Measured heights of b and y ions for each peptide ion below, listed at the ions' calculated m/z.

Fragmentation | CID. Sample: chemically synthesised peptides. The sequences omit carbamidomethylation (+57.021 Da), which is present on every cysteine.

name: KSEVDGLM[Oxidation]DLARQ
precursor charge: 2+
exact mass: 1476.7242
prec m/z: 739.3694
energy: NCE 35
m/z (Th), RelativeIntensity, label
216.134, 0.01, b2
303.178, 0.06, y2
345.177, 0.04, b3
365.193, 0.01, b7(2+)
374.215, 0.08, y3
375.184, 0.01, y6(2+)
444.245, 0.07, b4
460.237, 0.02, y8(2+)
487.299, 0.53, y4
496.224, 0.02, b9(2+)
517.750, 0.01, y9(2+)
559.272, 0.66, b5
567.285, 0.02, y10(2+)
588.284, 0.01, b11(2+)
602.326, 0.15, y5
616.294, 0.03, b6
631.806, 0.02, y11(2+)
666.335, 0.41, b12(2+)
675.322, 0.18, y12(2+)
729.378, 0.09, b7
749.361, 0.11, y6
862.445, 0.05, y7
876.413, 0.04, b8
919.467, 1.00, y8
991.440, 0.32, b9
1034.494, 0.37, y9
1104.524, 0.05, b10
1133.562, 0.14, y10
1175.561, 0.06, b11
1262.604, 0.10, y11
1331.662, 0.07, b12
1349.637, 0.25, y12

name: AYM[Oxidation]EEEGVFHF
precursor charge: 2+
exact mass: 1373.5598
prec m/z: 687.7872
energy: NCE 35
m/z (Th), RelativeIntensity, label
235.108, 0.04, b2
303.145, 0.12, y2
368.177, 0.01, y6(2+)
382.143, 0.11, b3
450.214, 0.43, y3
497.219, 0.01, y8(2+)
511.186, 0.10, b4
549.282, 0.20, y4
570.737, 1.00, y9(2+)
605.248, 0.57, b10(2+)
606.303, 0.47, y5
640.228, 0.19, b5
652.269, 0.19, y10(2+)
735.346, 0.35, y6
769.271, 0.21, b6
826.292, 0.11, b7
864.389, 0.21, y7
925.361, 0.32, b8
993.431, 0.44, y8
1072.429, 0.11, b9
1140.467, 0.22, y9
1209.488, 0.02, b10
1303.530, 0.01, y10

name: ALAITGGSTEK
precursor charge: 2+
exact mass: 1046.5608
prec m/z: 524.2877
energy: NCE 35
m/z (Th), RelativeIntensity, label
185.128, 0.50, b2
256.166, 0.44, b3
261.132, 0.06, y5(2+)
276.155, 0.17, y2
340.167, 0.01, y7(2+)
369.250, 0.45, b4
377.203, 0.19, y3
432.227, 0.70, y9(2+)
464.235, 0.78, y4
470.297, 0.39, b5
521.257, 0.03, y5
578.278, 0.52, y6
584.340, 0.14, b7
679.326, 0.98, y7
772.420, 0.11, b9
792.410, 0.80, y8
863.447, 1.00, y9
901.463, 0.22, b10

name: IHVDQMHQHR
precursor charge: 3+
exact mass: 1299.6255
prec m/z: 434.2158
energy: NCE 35
m/z (Th), RelativeIntensity, label
126.079, 0.01, b2(2+)
156.593, 0.01, y2(2+)
175.119, 0.06, y1
220.622, 0.01, y3(2+)
233.126, 0.01, b4(2+)
251.150, 0.33, b2
289.151, 0.03, y4(2+)
297.156, 0.01, b5(2+)
312.178, 0.04, y2
350.219, 0.06, b3
354.672, 0.02, y5(2+)
362.676, 0.01, b6(2+)
418.701, 0.16, y6(2+)
431.205, 0.01, b7(2+)
440.236, 0.06, y3
465.246, 0.05, b4
476.214, 0.14, y7(2+)
495.235, 0.03, b8(2+)
525.749, 1.00, y8(2+)
563.764, 0.07, b9(2+)
577.295, 0.08, y4
593.304, 0.02, b5
594.278, 0.20, y9(2+)
708.336, 0.01, y5
724.345, 0.02, b6
836.394, 0.01, y6
861.404, 0.01, b7
951.421, 0.01, y7
989.462, 0.01, b8

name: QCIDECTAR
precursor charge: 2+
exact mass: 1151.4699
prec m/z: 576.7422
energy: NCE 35
m/z (Th), RelativeIntensity, label
175.119, 0.04, y1
246.156, 0.10, y2
254.121, 0.01, y4(2+)
289.096, 0.07, b2
318.642, 0.01, y5(2+)
347.204, 0.24, y3
402.181, 0.05, b3
432.698, 0.11, y7(2+)
507.234, 0.65, y4
512.713, 0.02, y8(2+)
517.208, 0.02, b4
636.277, 0.41, y5
646.250, 0.04, b5
751.304, 1.00, y6
806.281, 0.01, b6
864.388, 0.35, y7
907.328, 0.01, b7
978.366, 0.01, b8
1024.419, 0.01, y8

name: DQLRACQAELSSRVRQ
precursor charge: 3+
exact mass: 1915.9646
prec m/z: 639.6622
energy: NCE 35
m/z (Th), RelativeIntensity, label
244.093, 0.12, b2
257.143, 0.01, b4(2+)
279.677, 0.01, y4(2+)
292.661, 0.01, b5(2+)
303.178, 0.04, y2
323.193, 0.02, y5(2+)
357.177, 0.03, b3
366.709, 0.03, y6(2+)
372.677, 0.03, b6(2+)
402.246, 0.09, y3
423.251, 1.00, y7(2+)
436.706, 0.05, b7(2+)
472.224, 0.15, b8(2+)
487.773, 0.02, y8(2+)
513.278, 0.11, b4
523.291, 0.10, y9(2+)
536.746, 0.11, b9(2+)
584.315, 0.09, b5
593.288, 0.06, b10(2+)
645.379, 0.03, y5
667.336, 0.21, y11(2+)
680.320, 0.06, b12(2+)
702.854, 0.63, y12(2+)
732.411, 0.04, y6
744.346, 0.17, b6
758.370, 0.16, b13(2+)
780.905, 0.04, y13(2+)
807.904, 0.14, b14(2+)
837.447, 0.04, y14(2+)
845.495, 0.05, y7
872.404, 0.13, b7
885.955, 0.09, b15(2+)
901.476, 0.01, y15(2+)
943.441, 0.15, b8
974.538, 0.01, y8
1045.575, 0.03, y9
1072.484, 0.57, b9
1185.568, 0.03, b10
1272.600, 0.01, b11
1333.664, 0.01, y11
1359.632, 0.01, b12
1515.733, 0.01, b13

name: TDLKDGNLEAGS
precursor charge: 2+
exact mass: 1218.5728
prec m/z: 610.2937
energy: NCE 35
m/z (Th), RelativeIntensity, label
217.082, 0.16, b2
234.108, 0.11, y3
315.658, 0.01, b6(2+)
330.166, 0.18, b3
363.151, 0.19, y4
429.222, 0.04, b8(2+)
458.261, 0.20, b4
476.235, 0.23, y5
493.743, 0.46, b9(2+)
502.256, 0.36, y10(2+)
529.262, 1.00, b10(2+)
557.772, 0.93, b11(2+)
559.770, 0.02, y11(2+)
573.288, 0.14, b5
590.278, 0.04, y6
630.309, 0.09, b6
647.299, 0.06, y7
744.352, 0.32, b7
762.326, 0.27, y8
857.436, 0.54, b8
890.421, 0.32, y9
986.479, 0.97, b9
1003.505, 0.30, y10
1057.516, 0.43, b10
1114.537, 0.03, b11
1118.532, 0.01, y11

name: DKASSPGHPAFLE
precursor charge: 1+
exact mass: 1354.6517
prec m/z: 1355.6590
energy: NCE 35
m/z (Th), RelativeIntensity, label
402.198, 0.01, b4
408.213, 0.01, y3
479.250, 0.01, y4
489.230, 0.01, b5
576.303, 0.18, y5
586.283, 0.01, b6
643.305, 0.03, b7
713.362, 0.07, y6
770.383, 0.04, y7
780.363, 0.91, b8
867.436, 0.76, y8
877.416, 0.04, b9
948.453, 0.20, b10
954.468, 0.16, y9
1041.500, 0.18, y10
1095.522, 0.42, b11
1112.537, 0.21, y11
1208.606, 1.00, b12
1240.632, 0.82, y12

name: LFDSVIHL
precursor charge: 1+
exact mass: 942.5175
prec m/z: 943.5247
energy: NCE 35
m/z (Th), RelativeIntensity, label
269.161, 0.12, y2
376.187, 0.04, b3
382.245, 0.14, y3
463.219, 0.02, b4
481.313, 0.02, y4
562.287, 0.10, b5
568.345, 0.14, y5
675.371, 0.12, b6
683.372, 0.09, y6
812.430, 1.00, b7
830.441, 0.13, y7

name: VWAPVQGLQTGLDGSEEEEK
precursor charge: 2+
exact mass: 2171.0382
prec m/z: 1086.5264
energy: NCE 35
m/z (Th), RelativeIntensity, label
357.192, 0.01, b3
405.198, 0.01, y3
454.245, 0.01, b4
534.241, 0.02, y4
553.313, 0.01, b5
597.262, 0.01, y11(2+)
661.291, 0.01, y12(2+)
663.283, 0.02, y5
681.372, 0.03, b6
738.393, 0.01, b7
746.344, 0.01, y14(2+)
750.315, 0.01, y6
807.337, 0.14, y7
810.373, 0.04, y15(2+)
851.477, 0.05, b8
859.908, 0.01, y16(2+)
908.434, 1.00, y17(2+)
922.364, 0.09, y8
943.953, 0.57, y18(2+)
979.536, 0.05, b9
1035.448, 0.03, y9
1036.992, 0.03, y19(2+)
1092.469, 0.06, y10
1137.605, 0.01, b11
1193.517, 0.15, y11
1250.689, 0.03, b12
1321.575, 0.08, y12
1365.716, 0.04, b13
1422.738, 0.01, b14
1434.659, 0.03, y13
1491.681, 0.16, y14
1509.770, 0.01, b15
1619.740, 0.04, y15
1638.812, 0.01, b16
1718.808, 0.01, y16
1767.855, 0.01, b17
1815.861, 0.08, y17
1886.898, 0.02, y18
1896.897, 0.01, b18

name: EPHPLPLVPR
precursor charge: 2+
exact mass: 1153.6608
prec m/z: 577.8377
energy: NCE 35
m/z (Th), RelativeIntensity, label
175.119, 0.01, y1
227.103, 0.01, b2
272.172, 0.01, y2
291.192, 0.01, y5(2+)
336.179, 0.01, b6(2+)
364.162, 0.02, b3
371.240, 0.01, y3
396.261, 0.02, y7(2+)
461.214, 0.01, b4
464.790, 1.00, y8(2+)
484.324, 0.01, y4
490.782, 0.01, b9(2+)
513.316, 0.19, y9(2+)
581.377, 0.01, y5
694.461, 0.01, y6
791.514, 0.09, y7
883.504, 0.01, b8
928.573, 0.01, y8
980.556, 0.01, b9

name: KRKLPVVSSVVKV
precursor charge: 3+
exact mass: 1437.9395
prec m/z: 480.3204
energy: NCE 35
m/z (Th), RelativeIntensity, label
173.128, 0.01, y3(2+)
207.153, 0.01, b3(2+)
246.181, 0.10, y2
263.695, 0.01, b4(2+)
266.179, 0.01, y5(2+)
285.203, 0.01, b2
309.695, 0.01, y6(2+)
312.221, 0.04, b5(2+)
345.250, 0.06, y3
359.229, 0.01, y7(2+)
361.755, 0.43, b6(2+)
411.290, 0.76, b7(2+)
413.298, 0.03, b3
444.318, 0.05, y4
454.806, 0.15, b8(2+)
457.289, 0.08, y9(2+)
498.322, 0.09, b9(2+)
513.832, 0.02, y10(2+)
526.382, 0.07, b4
531.350, 0.10, y5
547.856, 0.44, b10(2+)
577.879, 0.01, y11(2+)
597.390, 1.00, b11(2+)
618.382, 0.32, y6
623.435, 0.01, b5
655.930, 0.01, y12(2+)
661.438, 0.28, b12(2+)
717.451, 0.20, y7
722.504, 0.04, b6
816.519, 0.01, y8
821.572, 0.03, b7
908.604, 0.01, b8
913.572, 0.01, y9
995.636, 0.01, b9
1094.704, 0.01, b10
1193.773, 0.01, b11

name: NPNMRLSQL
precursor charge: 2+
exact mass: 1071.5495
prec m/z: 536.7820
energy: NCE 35
m/z (Th), RelativeIntensity, label
212.103, 0.05, b2
260.160, 0.07, y2
326.146, 0.03, b3
347.193, 0.07, y3
374.213, 0.01, y6(2+)
407.205, 0.08, b7(2+)
431.234, 0.04, y7(2+)
457.186, 0.19, b4
460.277, 0.06, y4
471.235, 1.00, b8(2+)
479.761, 0.89, y8(2+)
613.287, 0.07, b5
616.378, 0.10, y5
726.372, 0.12, b6
747.418, 0.13, y6
813.404, 0.15, b7
861.461, 0.10, y7
941.462, 0.12, b8
958.514, 0.01, y8